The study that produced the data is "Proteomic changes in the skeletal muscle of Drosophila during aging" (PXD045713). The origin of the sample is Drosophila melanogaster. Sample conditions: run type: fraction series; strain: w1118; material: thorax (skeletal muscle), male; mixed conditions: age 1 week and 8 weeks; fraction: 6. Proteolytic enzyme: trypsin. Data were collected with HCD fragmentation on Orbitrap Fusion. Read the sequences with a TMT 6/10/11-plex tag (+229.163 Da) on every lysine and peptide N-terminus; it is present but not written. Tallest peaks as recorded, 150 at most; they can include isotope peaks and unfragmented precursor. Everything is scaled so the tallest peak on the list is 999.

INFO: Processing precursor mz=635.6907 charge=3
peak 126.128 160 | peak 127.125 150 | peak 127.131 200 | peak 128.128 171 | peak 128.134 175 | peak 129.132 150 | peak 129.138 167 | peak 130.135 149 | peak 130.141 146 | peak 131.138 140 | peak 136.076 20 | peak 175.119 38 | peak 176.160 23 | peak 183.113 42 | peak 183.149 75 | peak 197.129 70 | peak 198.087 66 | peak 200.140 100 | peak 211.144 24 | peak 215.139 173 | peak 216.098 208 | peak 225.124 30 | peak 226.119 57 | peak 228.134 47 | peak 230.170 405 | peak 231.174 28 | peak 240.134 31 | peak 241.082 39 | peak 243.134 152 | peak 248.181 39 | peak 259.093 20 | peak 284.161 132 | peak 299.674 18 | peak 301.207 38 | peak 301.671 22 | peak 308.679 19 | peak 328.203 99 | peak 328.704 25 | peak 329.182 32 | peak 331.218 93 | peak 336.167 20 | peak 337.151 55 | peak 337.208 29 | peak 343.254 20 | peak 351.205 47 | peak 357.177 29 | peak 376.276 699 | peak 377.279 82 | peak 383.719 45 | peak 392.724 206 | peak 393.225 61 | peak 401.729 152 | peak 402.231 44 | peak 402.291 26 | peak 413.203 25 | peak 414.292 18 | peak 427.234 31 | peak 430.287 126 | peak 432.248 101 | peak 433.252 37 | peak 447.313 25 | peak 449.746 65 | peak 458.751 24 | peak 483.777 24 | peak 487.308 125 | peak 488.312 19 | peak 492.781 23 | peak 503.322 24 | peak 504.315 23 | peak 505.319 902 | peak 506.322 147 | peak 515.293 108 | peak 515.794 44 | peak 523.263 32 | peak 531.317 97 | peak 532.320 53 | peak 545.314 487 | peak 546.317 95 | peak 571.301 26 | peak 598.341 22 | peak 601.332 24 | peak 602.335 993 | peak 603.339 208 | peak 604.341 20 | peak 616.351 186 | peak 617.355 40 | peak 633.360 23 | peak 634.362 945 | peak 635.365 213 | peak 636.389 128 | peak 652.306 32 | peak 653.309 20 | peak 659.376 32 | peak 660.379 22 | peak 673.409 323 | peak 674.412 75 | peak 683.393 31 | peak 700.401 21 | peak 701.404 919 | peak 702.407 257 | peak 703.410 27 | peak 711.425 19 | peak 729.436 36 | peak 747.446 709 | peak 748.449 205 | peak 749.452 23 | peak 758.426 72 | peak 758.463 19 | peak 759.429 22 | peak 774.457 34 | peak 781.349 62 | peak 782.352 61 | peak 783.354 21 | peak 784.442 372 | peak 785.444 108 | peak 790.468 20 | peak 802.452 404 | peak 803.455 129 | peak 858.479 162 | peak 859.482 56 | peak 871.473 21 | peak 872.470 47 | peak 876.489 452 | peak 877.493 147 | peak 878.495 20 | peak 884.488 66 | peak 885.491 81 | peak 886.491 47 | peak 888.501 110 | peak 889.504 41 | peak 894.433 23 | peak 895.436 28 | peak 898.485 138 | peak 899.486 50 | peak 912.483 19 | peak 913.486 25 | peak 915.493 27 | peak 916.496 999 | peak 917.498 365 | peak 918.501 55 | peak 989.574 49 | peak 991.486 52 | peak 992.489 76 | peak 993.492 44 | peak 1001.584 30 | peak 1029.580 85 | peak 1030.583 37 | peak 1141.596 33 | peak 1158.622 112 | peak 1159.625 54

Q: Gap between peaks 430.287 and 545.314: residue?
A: They sit 115.027 apart, and that matches aspartate (D) (residue mass 115.027).

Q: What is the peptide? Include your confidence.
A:
* TVDGVTNIELEEK | 99%

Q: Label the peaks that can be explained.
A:
  126.128 reporter ion
  127.125 reporter ion
  127.131 reporter ion
  128.128 reporter ion
  128.134 reporter ion
  129.132 reporter ion
  129.138 reporter ion
  130.135 reporter ion
  130.141 reporter ion
  131.138 reporter ion
  198.087 int(TN-H2O)
  200.140 int(NI-CO)
  215.139 int(IE-CO)
  216.098 int(TN)
  225.124 int(IE-H2O)
  228.134 int(NI)
  230.170 tag ion
  231.174 tag ion iso1
  241.082 int(EE-H2O)
  243.134 int(IE)
  259.093 int(EE)
  308.679 y3-H2O^2
  329.182 int(TNI)
  331.218 b1
  357.177 int(NIE)
  376.276 y1
  377.279 y1 iso1
  402.291 a2
  430.287 b2
  487.308 y2-H2O
  488.312 y2-H2O iso1
  505.319 y2
  506.322 y2 iso1
  545.314 b3
  546.317 b3 iso1
  602.335 b4
  603.339 b4 iso1
  604.341 b4 iso2
  616.351 y3-H2O
  617.355 y3-H2O iso1
  673.409 a5
  674.412 a5 iso1
  683.393 b5-H2O
  701.404 b5
  702.407 b5 iso1
  703.410 b5 iso2
  729.436 y4-H2O
  747.446 y4
  748.449 y4 iso1
  749.452 y4 iso2
  774.457 a6
  784.442 b6-H2O
  785.444 b6-H2O iso1
  802.452 b6
  803.455 b6 iso1
  858.479 y5-H2O
  859.482 y5-H2O iso1
  876.489 y5
  877.493 y5 iso1
  878.495 y5 iso2
  888.501 a7
  889.504 a7 iso1
  898.485 b7-H2O
  899.486 b7-H2O iso1
  916.496 b7
  917.498 b7 iso1
  918.501 b7 iso2
  989.574 y6
  1001.584 a8
  1029.580 b8
  1030.583 b8 iso1
  1141.596 b9-NH3
  1158.622 b9
  1159.625 b9 iso1

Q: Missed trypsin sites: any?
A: No, none.